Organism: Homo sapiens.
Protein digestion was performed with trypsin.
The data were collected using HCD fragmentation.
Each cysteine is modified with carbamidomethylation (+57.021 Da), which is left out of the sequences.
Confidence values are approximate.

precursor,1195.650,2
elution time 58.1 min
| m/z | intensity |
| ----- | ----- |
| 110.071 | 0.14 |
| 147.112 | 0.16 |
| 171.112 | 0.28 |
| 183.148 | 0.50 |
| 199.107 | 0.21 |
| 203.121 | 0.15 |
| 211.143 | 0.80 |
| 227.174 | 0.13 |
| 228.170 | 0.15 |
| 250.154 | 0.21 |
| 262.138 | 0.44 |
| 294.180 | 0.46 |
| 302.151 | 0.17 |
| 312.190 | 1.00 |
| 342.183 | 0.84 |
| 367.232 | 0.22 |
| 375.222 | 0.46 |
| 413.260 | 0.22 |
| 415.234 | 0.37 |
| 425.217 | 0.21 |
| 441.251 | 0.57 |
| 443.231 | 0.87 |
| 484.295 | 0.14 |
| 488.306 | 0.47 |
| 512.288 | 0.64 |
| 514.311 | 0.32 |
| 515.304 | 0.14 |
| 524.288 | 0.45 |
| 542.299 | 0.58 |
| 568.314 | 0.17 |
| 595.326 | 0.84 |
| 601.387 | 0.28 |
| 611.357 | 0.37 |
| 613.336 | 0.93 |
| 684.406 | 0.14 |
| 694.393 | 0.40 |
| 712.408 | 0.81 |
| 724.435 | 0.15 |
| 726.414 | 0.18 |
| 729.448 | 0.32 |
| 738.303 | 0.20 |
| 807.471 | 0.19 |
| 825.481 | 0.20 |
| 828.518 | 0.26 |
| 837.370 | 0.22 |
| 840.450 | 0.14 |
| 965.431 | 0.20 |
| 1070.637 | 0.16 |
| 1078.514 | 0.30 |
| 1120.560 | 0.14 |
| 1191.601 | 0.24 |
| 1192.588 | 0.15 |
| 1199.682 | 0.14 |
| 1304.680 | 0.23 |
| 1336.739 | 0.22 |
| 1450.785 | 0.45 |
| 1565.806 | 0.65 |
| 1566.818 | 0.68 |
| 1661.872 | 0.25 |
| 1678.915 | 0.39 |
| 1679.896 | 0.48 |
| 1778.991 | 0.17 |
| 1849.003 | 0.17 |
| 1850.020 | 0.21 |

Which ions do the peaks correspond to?
147.112: y1, 262.138: y2, 375.222: y3, 488.306: y4, 601.387: y5, 729.448: y6, 828.518: y7, 1070.637: y9, 1199.682: y10, 1336.739: y11, 1450.785: y12, 1565.806: y13, 1849.003: y16, 199.107: b2, 312.190: b3, 443.231: b4, 542.299: b5, 613.336: b6, 712.408: b7, 825.481: b8, 294.180: b3-H2O, 425.217: b4-H2O, 524.288: b5-H2O, 595.326: b6-H2O, 694.393: b7-H2O, 807.471: b8-H2O, 171.112: a2, 415.234: a4, 684.406: a7, 183.148: internal-PL-CO, 211.143: internal-PL, 227.174: internal-LL, 302.151: internal-MVA, 342.183: internal-PLM, 441.251: internal-PLMV, 512.288: internal-PLMVA, 611.357: internal-PLMVAV, 110.071: immonium H, 1566.818: y13 iso1, 1850.020: y16 iso1

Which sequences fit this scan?
TPLMVAVLN[Deamidated]NHEELVQLLLDK - 95%; TPLMVAVLNN[Deamidated]HEELVQLLLDK - 5%
Too few site-determining ions to place the modification firmly.